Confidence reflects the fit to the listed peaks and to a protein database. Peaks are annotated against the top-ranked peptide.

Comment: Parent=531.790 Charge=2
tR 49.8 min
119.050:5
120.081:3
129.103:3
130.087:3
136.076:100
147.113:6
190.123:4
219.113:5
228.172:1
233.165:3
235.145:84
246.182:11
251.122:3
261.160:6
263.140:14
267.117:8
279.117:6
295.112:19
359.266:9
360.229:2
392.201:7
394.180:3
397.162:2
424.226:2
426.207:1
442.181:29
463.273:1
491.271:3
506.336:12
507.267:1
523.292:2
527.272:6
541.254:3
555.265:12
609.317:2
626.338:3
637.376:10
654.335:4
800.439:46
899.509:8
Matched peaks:
imm Y	136.076
a2	235.145
y6	800.439
int. YMF	442.181
int. YM	295.112
b2	263.140
y4	506.336
int. YMFL	555.265
y2	246.182
y5	637.376
y3	359.266
int. YM-CO	267.117
y7	899.509
int. MFL	392.201
y1	147.113
int. FL	261.160
int. MF	279.117
int. VYM	394.180
y1-H2O	129.103
int. FL-CO	233.165
y1-NH3	130.087
imm F	120.081
int. MFLV	491.271
int. MF-CO	251.122
int. FLV	360.229
b3	426.207
y2-H2O	228.172
Proposed peptide: YVYMFLVK, 0.99
PTMs: none | Theoretical neutral mass: 1061.5620 Da | Source protein: Neutrophil cytosol factor 1 (NCF1, P14598) | Location: 24-31 | Taxon: Homo sapiens | Order not shown by the fragments: none

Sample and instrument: The sample is from Homo sapiens. Precursors were fragmented using HCD.